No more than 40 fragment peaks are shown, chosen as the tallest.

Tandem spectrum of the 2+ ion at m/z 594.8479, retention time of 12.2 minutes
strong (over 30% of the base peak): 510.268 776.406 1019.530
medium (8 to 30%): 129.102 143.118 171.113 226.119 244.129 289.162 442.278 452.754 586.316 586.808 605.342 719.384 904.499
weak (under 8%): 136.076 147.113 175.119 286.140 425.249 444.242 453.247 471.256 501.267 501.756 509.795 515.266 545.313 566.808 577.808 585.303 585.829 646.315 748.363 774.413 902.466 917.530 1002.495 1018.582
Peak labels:
y1: 147.11
y8: 917.53
y9: 1018.58
y9^2+: 509.80
y10^2+: 545.31
b2: 171.11
y1-H2O: 129.10
a2: 143.12
Candidate: VATSDKIVVEK
Confidence: high, 90%
Competing matches: -
Theoretical neutral mass: 1187.6762 Da; Share of listed intensity explained: 20%; Backbone bonds with an ion: 4 of 10; Protein match: UDP-glucose 6-dehydrogenase (Celly_1354, F0RHE0); Measured neutral mass: 1187.681 Da; Order not shown by the fragments: S4-E10
Apparently also in the isolation window: GIDKGNYPVAR/2 at m/z 595.32, with y1 175.12, b3 286.14, y4 442.28, b5 471.26, b6 585.30, y5 605.34, y6 719.38, b7 748.36, y7 776.41, y8 904.50, y9 1019.53

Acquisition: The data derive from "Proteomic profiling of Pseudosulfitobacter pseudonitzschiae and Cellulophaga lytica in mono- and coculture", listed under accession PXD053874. Organisms in this study: Cellulophaga lytica and Pseudosulfitobacter pseudonitzschiae. The sample: material: cells from agar colonies; medium: RMAR agar (1.2% agar). The peptides result from digestion with trypsin. Acquisition: HCD on Orbitrap Exploris 480.